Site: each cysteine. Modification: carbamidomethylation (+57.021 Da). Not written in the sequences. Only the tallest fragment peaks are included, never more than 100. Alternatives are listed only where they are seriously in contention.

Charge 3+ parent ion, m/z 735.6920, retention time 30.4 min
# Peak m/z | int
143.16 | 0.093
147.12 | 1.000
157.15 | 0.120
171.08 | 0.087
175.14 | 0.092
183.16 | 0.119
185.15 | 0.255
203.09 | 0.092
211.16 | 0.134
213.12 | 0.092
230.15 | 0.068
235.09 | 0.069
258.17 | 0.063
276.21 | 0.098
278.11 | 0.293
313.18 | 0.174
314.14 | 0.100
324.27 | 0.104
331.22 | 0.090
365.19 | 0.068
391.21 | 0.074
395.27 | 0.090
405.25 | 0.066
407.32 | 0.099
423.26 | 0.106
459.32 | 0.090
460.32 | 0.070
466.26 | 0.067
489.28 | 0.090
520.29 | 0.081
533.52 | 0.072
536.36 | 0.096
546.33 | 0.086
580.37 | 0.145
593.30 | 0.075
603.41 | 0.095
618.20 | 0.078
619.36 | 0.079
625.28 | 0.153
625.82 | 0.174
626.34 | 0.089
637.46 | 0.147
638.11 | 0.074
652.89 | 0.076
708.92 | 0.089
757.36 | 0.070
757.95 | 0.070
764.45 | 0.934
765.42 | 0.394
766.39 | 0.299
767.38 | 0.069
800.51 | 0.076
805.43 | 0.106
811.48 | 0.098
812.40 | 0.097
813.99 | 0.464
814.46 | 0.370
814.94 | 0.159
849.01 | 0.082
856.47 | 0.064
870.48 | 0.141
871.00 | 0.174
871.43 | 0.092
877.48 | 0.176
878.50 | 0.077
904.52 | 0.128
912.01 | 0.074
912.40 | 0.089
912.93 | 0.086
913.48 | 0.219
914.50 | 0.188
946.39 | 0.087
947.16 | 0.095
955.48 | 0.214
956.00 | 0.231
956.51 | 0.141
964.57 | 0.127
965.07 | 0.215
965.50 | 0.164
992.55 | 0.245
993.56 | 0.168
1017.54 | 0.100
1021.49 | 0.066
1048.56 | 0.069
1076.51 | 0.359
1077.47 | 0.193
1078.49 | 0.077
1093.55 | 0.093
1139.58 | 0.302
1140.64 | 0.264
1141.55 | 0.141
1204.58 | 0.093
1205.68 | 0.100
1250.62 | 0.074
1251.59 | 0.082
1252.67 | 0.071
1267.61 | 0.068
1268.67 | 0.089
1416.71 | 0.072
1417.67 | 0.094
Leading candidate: LAEEHGEFYKPDPLLTSMQ, probability 99%
Modified residues: none | Theoretical neutral mass: 2204.0460 Da | Matched intensity: 27% | Backbone bonds with an ion: 13 of 18 | Taxon: Nitrosopumilus maritimus
Matched peaks: 147.12 -> y1 | 278.11 -> y2 | 365.19 -> y3 | 466.26 -> y4 | 904.52 -> y8 | 946.39 -> y16^2 | 185.15 -> b2 | 580.37 -> b5 | 913.48 -> b8 | 1076.51 -> b9 | 1204.58 -> b10 | 1416.71 -> b12 | 708.92 -> b12^2 | 757.36 -> b13^2 | 870.48 -> b15^2 | 964.57 -> b17^2 | 619.36 -> b6-H2O | 912.01 -> b16-H2O^2 | 955.48 -> b17-H2O^2 | 157.15 -> a2 | 1077.47 -> b9+i

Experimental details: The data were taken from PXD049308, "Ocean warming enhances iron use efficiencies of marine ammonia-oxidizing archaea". The sample was prepared from Nitrosopumilus maritimus SCM1. Conditions of this sample: strain: SCM1; material: whole cells; medium: trace metal clean medium with 1 mM ammonia. Cleaved with trypsin. The instrument in this experiment was Orbitrap Fusion. Fragment tolerance: 0.5 m/z.